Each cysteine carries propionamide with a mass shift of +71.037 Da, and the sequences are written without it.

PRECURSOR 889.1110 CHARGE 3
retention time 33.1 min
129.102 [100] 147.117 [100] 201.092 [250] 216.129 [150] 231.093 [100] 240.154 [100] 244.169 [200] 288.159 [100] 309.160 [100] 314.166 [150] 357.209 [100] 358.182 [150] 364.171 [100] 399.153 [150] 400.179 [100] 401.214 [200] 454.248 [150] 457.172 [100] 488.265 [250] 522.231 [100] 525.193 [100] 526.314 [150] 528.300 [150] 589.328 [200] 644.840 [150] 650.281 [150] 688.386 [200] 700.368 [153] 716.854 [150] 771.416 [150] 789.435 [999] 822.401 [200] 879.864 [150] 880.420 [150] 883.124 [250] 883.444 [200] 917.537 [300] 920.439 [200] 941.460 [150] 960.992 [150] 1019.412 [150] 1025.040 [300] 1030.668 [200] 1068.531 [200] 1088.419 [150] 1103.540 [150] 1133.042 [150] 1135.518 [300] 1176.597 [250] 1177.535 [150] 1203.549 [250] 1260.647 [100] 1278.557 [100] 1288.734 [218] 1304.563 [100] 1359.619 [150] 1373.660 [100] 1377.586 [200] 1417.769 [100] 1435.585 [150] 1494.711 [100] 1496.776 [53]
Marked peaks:
589.328	y5+
688.386	y6+
789.435	y7+
917.537	y8+
1288.734	y11+
1417.769	y12+
960.992	y16++
1025.040	y17++
1068.531	y18++
1176.597	y20++
314.166	b3+
1203.549	b21++
129.102	y1-H2O+
357.209	y3-NH3+
700.368	y12-H2O++
1359.619	b12-H2O+
883.124	parent-H2O+++
883.444	parent-NH3+++
Top candidate: AELSESKCSELEEELKTVTNNLK
How sure: 0.99
Modifications: only the fixed ones | Chemical formula: C111H189N29O44S | Monoisotopic mass: 2664.3164 Da | Matched intensity: 40% | Bond coverage: 11 of 22 | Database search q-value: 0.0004 | Protein's organism: Dicentrarchus labrax | Neutral mass: 2664.311 Da | Stretches of unproven order: A1-L3, S4-E5, C8-L11, E13-L15, T19-N21, L22-K23

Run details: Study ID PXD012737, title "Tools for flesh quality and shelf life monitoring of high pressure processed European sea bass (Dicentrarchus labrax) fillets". Sample source (organism): Dicentrarchus labrax. The sample: run type: pooled QC. Proteolysis: trypsin. For these measurements the instrument was TripleTOF 5600.